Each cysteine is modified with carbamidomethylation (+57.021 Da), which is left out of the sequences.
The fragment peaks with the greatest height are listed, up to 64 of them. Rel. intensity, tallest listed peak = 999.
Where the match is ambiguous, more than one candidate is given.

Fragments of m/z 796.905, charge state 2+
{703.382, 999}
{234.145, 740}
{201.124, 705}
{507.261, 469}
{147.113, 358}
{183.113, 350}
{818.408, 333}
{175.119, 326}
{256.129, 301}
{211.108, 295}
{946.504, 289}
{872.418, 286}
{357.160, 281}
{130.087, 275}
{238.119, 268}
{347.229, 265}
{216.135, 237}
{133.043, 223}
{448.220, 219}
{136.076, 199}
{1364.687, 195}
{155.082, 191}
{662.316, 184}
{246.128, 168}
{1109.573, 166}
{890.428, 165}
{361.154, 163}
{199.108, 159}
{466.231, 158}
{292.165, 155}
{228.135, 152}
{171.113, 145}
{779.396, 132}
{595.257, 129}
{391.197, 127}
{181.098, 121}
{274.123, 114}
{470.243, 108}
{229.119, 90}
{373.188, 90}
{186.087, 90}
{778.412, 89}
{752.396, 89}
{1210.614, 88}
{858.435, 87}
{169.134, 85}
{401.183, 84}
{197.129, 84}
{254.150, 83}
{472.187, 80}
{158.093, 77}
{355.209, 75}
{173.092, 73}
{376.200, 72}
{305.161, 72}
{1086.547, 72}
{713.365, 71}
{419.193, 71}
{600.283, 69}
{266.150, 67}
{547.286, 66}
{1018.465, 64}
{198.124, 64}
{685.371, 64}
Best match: EVGPTYKDPVCLSK (high)
Modifications: only the fixed ones
Bond coverage: 10 of 13
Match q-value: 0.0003
Source protein: Ceruloplasmin (CP, F6PQ46)
Peak annotations:
147.113	y1 +K
234.145	y2 +S
347.229	y3 +L
507.261	y4 +C
703.382	y6 +PV
818.408	y7 +D
946.504	y8 +K
1109.573	y9 +Y
1210.614	y10 +T
1364.687	y12 +GP
229.119	b2 +EV
890.428	b8
1086.547	b10 +PV
130.087	y1-NH3
216.135	y2-H2O
685.371	y6-H2O
211.108	b2-H2O
466.231	b5-H2O
872.418	b8-H2O
201.124	a2
155.082	internal GP
169.134	internal PV-CO
171.113	internal PT-CO
181.098	internal PT-H2O
197.129	internal PV
199.108	internal PT
238.119	internal GPT-H2O
246.128	internal CL-CO
254.150	internal VGP
256.129	internal GPT
274.123	internal CL
292.165	internal YK
357.160	internal PVC
361.154	internal CLS
419.193	internal GPTY
470.243	internal PVCL
472.187	internal DPVC
133.043	imm C(cam)
136.076	imm Y

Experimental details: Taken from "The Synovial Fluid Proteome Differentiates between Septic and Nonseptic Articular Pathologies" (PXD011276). Origin (species): Equus caballus. The sample: material: synovial fluid; health: healthy; collection: post mortem, abattoir; extract: ProteoMiner low-abundance protein enrichment, on-bead tryptic digest. The peptides result from digestion with trypsin. Mass spectrometer: Q Exactive.